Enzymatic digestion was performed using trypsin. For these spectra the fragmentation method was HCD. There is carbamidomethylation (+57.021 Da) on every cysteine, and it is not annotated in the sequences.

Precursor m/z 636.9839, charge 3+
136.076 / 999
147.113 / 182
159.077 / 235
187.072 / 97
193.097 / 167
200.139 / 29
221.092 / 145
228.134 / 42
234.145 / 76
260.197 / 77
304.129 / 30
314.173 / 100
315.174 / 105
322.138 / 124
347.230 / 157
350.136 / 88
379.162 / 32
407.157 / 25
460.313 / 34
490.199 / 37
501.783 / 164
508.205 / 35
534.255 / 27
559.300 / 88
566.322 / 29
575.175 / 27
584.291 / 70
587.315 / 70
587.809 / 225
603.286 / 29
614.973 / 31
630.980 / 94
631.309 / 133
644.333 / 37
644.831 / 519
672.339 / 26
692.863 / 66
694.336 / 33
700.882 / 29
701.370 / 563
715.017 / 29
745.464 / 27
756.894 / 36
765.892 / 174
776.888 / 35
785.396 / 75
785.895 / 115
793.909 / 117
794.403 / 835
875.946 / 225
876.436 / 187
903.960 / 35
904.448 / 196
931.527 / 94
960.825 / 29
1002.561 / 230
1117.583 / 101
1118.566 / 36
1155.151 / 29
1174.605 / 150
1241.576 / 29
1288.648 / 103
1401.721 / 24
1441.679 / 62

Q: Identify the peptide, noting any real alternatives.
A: TGYGELNGN[+0.9840]AGEREISLK (99%)

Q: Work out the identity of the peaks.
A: 136.076 [immonium Y] | 147.113 [y1] | 159.077 [b2] | 187.072 [internal-GE] | 193.097 [internal-GY-CO] | 200.139 [internal-LN-CO] | 221.092 [internal-GY] | 228.134 [internal-LN] | 260.197 [y2] | 304.129 [b3-H2O] | 322.138 [b3] | 347.230 [y3] | 350.136 [internal-YGE] | 379.162 [b4] | 407.157 [internal-GYGE] | 460.313 [y4] | 490.199 [b5-H2O] | 501.783 [y9 2+] | 508.205 [b5] | 559.300 [y10 2+] | 584.291 [y16 3+] | 587.809 [y11 2+] | 603.286 [b6-H2O] | 630.980 [prec-H2O 3+] | 631.309 [prec-NH3 3+] | 644.831 [y12 2+] | 692.863 [y13-NH3 2+] | 701.370 [y13 2+] | 745.464 [y6] | 756.894 [y14-H2O 2+] | 765.892 [y14 2+] | 785.396 [y15-H2O 2+] | 785.895 [y15-NH3 2+] | 794.403 [y15 2+] | 875.946 [y16 2+] | 904.448 [y17 2+] | 931.527 [y8] | 1002.561 [y9] | 1117.583 [y10] | 1174.605 [y11] | 1288.648 [y12] | 1401.721 [y13]